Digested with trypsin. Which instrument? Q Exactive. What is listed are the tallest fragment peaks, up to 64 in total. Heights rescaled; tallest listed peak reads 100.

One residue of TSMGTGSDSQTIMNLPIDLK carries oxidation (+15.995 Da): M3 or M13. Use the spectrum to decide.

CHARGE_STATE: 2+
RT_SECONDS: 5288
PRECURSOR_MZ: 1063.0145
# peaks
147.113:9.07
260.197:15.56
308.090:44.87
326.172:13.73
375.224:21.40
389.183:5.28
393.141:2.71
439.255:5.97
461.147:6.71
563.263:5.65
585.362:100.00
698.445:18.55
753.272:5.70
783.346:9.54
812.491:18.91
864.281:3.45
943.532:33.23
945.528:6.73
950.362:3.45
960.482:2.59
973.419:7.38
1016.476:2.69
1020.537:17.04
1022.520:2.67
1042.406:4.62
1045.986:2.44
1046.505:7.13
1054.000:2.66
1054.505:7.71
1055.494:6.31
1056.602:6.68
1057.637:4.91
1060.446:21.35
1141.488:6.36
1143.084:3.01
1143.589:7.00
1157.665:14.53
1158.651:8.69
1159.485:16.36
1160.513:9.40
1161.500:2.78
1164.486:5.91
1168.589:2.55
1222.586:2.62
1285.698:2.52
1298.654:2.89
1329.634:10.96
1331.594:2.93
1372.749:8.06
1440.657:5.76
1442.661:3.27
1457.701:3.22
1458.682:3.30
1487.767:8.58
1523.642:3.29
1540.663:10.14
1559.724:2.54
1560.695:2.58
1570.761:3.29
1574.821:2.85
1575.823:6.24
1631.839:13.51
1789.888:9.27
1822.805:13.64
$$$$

Fits M3, not M13: y8 at 943.532, y10 at 1157.665 and y15 at 1631.839. The peptide is TSM(+15.99)GTGSDSQTIMNLPIDLK; the site is M3.

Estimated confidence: almost certain
Peak labels: 147.113 [y1], 260.197 [y2], 326.172 [int(PID)], 375.224 [y3], 393.141 [b4], 439.255 [int(LPID)], 585.362 [y5], 698.445 [y6], 753.272 [b8], 812.491 [y7], 943.532 [y8], 950.362 [b10-H2O], 1054.000 [precursor-H2O++], 1054.505 [precursor-NH3++], 1056.602 [y9], 1157.665 [y10], 1164.486 [b12-H2O], 1285.698 [y11], 1372.749 [y12], 1487.767 [y13], 1523.642 [b15-NH3], 1540.663 [b15], 1574.821 [y14], 1631.839 [y15], 1789.888 [y17]